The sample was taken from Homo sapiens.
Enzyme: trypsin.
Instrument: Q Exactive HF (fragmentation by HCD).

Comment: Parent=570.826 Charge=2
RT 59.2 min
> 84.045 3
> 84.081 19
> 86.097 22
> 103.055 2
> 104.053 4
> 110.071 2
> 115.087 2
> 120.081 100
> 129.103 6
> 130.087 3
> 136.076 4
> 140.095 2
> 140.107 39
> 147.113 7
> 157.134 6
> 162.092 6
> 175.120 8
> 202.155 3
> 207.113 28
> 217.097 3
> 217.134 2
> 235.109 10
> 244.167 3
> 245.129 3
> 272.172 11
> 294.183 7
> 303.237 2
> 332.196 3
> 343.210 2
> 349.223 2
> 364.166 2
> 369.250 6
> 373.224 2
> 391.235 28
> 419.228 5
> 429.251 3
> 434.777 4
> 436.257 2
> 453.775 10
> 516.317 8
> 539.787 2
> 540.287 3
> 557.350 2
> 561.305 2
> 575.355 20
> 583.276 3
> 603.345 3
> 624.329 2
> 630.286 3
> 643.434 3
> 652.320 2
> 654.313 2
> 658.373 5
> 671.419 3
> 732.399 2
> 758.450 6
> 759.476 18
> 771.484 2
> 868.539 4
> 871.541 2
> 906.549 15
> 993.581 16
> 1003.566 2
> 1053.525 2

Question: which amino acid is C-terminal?
Lysine, symbol K.

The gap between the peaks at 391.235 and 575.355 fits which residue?
Gap of 184.120 observed, consistent with residue mass 184.121 for lysine (K) with propionylation.

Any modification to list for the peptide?
Yes, specifically propionylation on K4 and propionylation on K5.

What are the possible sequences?
FSFK(+56.03)K(+56.03)PFK (90%)

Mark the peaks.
{"imm K-NH3": 84.08, "imm F": 120.08, "y1-H2O": 129.10, "y1-NH3": 130.09, "y1": 147.11, "a2": 207.11, "b2-H2O": 217.10, "int. PF-CO": 217.13, "b2": 235.11, "int. PF": 245.13, "y2": 294.18, "int. FK(+56.03)": 332.20, "b3-H2O": 364.17, "int. K(+56.03)K(+56.03)": 369.25, "y3-H2O": 373.22, "y3": 391.24, "int. SFK(+56.03)": 419.23, "int. K(+56.03)PF": 429.25, "y6++": 453.78, "int. FK(+56.03)K(+56.03)": 516.32, "y4-H2O": 557.35, "y4": 575.36, "y5": 759.48, "y6": 906.55, "y7": 993.58}

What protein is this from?
MARCKS-related protein (MARCKSL1, P49006), residues 92 to 99.